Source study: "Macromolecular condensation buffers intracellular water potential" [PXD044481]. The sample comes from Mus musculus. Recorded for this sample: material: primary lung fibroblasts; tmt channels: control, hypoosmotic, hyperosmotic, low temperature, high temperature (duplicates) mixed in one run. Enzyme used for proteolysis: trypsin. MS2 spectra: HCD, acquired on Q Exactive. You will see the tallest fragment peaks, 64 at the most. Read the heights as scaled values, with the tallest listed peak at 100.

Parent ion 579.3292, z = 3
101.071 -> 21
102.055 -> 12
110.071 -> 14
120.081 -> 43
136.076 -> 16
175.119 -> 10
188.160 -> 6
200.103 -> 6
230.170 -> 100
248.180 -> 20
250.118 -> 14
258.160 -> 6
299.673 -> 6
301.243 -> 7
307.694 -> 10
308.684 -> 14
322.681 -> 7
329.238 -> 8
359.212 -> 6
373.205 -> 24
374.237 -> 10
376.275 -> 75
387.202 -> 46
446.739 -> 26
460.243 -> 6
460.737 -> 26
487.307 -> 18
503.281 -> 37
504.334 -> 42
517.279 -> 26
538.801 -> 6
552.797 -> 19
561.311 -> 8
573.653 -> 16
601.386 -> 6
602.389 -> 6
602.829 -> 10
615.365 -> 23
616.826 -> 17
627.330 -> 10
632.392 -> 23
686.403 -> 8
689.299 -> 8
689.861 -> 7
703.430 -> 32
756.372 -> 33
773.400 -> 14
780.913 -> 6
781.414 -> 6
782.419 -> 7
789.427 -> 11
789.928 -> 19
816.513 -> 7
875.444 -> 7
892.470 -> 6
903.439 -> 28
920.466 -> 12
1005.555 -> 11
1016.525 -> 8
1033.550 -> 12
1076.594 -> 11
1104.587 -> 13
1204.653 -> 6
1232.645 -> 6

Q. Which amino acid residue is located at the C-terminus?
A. Lysine, symbol K.

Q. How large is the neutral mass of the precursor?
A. It is 1734.966 Da, since (m/z − 1.00728) × 3 gives that value.

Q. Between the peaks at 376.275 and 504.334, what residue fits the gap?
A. The difference is 128.059, which corresponds to glutamine (Q), residue mass 128.059.

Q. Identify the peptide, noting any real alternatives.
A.
1. (tmt)-EREEFLAQQK(tmt) (99%)

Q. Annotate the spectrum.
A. 230.170 is intact tag, 376.275 is y1, 387.202 is b4^2, 120.081 is immonium F, 504.334 is y2, 756.372 is b4-NH3, 703.430 is y4, 903.439 is b5-NH3, 517.279 is b6^2, 460.737 is b5^2, 632.392 is y3, 615.365 is y3-NH3, 101.071 is immonium Q, 552.797 is b7^2, 487.307 is y2-NH3, 616.826 is b8^2, 573.653 is prec-NH3^3, 773.400 is b4, 1104.587 is b7, 920.466 is b5, 102.055 is immonium E, 1033.550 is b6, 1076.594 is a7, 1005.555 is a6, 627.330 is b3-NH3, 602.829 is y8-NH3^2, 686.403 is y4-NH3, 1016.525 is b6-NH3, 322.681 is b3^2, 816.513 is y5, 1204.653 is a8, 892.470 is a5, 200.103 is int AQ, 359.212 is b1, 258.160 is b2^2, 1232.645 is b8

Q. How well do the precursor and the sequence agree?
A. theoretical_mz=579.3296; error=-0.7 ppm.

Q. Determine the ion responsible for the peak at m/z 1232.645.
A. Peak m/z 1232.645 -> b8: the first 8 residues (EREEFLAQ), charge 1+.